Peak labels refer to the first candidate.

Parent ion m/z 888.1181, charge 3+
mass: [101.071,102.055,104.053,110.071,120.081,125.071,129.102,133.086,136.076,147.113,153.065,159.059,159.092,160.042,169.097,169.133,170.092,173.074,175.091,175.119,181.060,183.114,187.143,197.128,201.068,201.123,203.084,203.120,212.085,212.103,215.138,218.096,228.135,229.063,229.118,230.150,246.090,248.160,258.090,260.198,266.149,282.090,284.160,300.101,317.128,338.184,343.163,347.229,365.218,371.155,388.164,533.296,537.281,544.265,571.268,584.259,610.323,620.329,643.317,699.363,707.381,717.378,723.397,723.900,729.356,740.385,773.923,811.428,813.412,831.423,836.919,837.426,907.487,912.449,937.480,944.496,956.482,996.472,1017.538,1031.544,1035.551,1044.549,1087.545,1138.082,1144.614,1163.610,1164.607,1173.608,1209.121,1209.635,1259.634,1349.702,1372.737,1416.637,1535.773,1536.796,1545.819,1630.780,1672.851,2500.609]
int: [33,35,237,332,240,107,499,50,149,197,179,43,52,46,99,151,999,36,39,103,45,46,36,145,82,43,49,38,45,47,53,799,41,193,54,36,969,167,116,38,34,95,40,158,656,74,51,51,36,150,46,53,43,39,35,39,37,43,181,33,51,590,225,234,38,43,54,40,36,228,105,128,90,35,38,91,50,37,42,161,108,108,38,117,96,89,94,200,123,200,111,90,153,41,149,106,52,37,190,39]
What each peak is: b2 (246.090) | a2 (218.096) | b3 (317.128) | y7 (717.378) | y1-H2O (129.102) | immonium H (110.071) | immonium M (104.053) | y8 (831.423) | y22(2+) (1173.608) | y1 (147.113) | b2-NH3 (229.063) | y15 (1672.851) | y2 (248.160) | y10 (1031.544) | b3-NH3 (300.101) | y13 (1372.737) | int(PSGE) (371.155) | immonium Y (136.076) | y14 (1535.773) | int(TI-H2O) (197.128) | y15(2+) M+1 (837.426) | y23(2+) (1209.121) | y21(2+) (1138.082) | y12 (1259.634) | y19-NH3(2+) (1035.551) | y15(2+) (836.919) | y11 (1144.614) | y22-H2O(2+) (1164.607) | y9 (944.496) | int(TVH) (338.184) | int(LD) (229.118) | int(TI) (215.138) | y5 (533.296) | y3 (347.229) | int(MA) (203.084) | int(NP) (212.103) | b4 (388.164) | int(TV-H2O) (183.114) | y6 (620.329) | int(TV) (201.123) | int(LN) (228.135) | int(MA-CO) (175.091) | y2-H2O (230.150) | y8-H2O (813.412) | int(TI-CO) (187.143) | immonium E (102.055) | int(PSGEVT) (571.268) | y7-H2O (699.363)
Likeliest peptide: NMAASTTITVHYLDLSLNPSGEVTK - 99%
PTMs: none
Mass error: +0.2 ppm
Share of listed intensity explained: 63%
From protein: CD166 antigen (Alcam, Q61490)
Protein's organism: Mus musculus
Measured neutral mass: 2661.332 Da

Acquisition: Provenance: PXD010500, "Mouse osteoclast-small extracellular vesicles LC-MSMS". Material from Mus musculus was analysed. Experimental condition: strain: RAW264.7; material: small extracellular vesicles from maturing osteoclasts; treatment: RANKL 100 ng/mL and M-CSF 10 ng/mL; medium: alpha-MEM with 10% FBS; extract: 100,000 g pellet, tryptic digest. The proteins were cleaved with trypsin. The peptides were measured on Q Exactive.